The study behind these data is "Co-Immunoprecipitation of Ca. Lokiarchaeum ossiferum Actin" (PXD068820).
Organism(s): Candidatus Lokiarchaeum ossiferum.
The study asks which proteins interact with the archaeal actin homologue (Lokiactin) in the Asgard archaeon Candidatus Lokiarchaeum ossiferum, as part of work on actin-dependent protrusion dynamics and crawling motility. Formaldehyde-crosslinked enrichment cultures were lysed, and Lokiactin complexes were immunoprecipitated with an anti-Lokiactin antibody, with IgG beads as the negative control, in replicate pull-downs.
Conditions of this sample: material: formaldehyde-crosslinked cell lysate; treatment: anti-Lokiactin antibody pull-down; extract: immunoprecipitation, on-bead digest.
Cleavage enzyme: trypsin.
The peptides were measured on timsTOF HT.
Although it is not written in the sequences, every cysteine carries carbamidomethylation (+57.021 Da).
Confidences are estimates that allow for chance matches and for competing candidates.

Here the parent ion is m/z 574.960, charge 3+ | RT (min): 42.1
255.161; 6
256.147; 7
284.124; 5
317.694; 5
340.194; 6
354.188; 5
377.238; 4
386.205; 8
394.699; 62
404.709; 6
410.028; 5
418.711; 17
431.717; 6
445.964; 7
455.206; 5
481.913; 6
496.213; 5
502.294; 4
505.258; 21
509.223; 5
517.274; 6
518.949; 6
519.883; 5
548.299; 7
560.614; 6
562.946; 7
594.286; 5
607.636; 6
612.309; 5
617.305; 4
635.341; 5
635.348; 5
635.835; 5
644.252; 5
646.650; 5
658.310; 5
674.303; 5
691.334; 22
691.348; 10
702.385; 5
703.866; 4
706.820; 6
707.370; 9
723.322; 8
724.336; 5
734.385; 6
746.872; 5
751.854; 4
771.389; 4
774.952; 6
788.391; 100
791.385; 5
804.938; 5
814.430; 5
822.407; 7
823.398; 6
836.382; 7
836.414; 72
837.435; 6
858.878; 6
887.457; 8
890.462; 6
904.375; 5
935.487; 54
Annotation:
mz,ion
354.188,b6²⁺
386.205,y3-H2O
394.699,y6²⁺
418.711,b7²⁺
505.258,y4
594.286,b5
674.303,y5-NH3
691.334,y5
707.370,b6
788.391,y6
836.414,b7
887.457,y7
935.487,b8
First choice: LVDHEIEVPWTEQK, probability 90%
Modified residues: none; Elemental formula: C78H119N19O25; Cleavages seen: 6 of 13; Protein: Leucine--tRNA ligase (NEF87_001120, A0ABY6HMU5); Residues: 291-304; Taxon: Candidatus Lokiarchaeum